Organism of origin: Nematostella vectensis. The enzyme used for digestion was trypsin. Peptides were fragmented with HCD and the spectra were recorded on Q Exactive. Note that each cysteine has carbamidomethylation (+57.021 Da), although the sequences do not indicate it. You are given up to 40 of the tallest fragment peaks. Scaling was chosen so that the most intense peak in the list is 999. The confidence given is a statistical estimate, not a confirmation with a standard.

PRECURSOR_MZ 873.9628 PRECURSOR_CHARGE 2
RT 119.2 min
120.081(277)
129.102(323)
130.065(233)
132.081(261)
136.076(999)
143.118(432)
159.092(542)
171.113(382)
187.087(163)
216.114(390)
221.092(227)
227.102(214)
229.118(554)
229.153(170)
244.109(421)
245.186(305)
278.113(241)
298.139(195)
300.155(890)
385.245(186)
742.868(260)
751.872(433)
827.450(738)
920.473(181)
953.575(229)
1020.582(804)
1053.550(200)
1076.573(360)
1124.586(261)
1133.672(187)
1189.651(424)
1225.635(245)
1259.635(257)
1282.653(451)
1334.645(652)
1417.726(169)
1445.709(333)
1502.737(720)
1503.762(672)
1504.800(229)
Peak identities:
- y2, 245.186
- y9, 920.473
- y10, 1076.573
- y11, 1189.651
- b2, 244.109
- b8, 827.450
- b10, 1053.550
- b11, 1124.586
- b12, 1225.635
- b13, 1282.653
- b14, 1445.709
- b15, 1502.737
- b15++, 751.872
- b15-H2O++, 742.868
- a2, 216.114
- a14, 1417.726
- int. GL-CO, 143.118
- int. GL, 171.113
- int. GY, 221.092
- int. PE, 227.102
- int. GYG, 278.113
- int. PEA, 298.139
- imm. Y, 136.076
- imm. W, 159.092
Peptide candidates:
1. GWGGSLLRPEATGYGLL - 99%
Formula: C80H123N21O23; Theoretical neutral mass: 1745.9101 Da; Precursor mass error: +0.6 ppm; Intensity explained: 60%; Taxon: Nematostella vectensis; Observed mass: 1745.911 Da; Residues the ladder does not order: G1-W2, G3-L6, P9-E10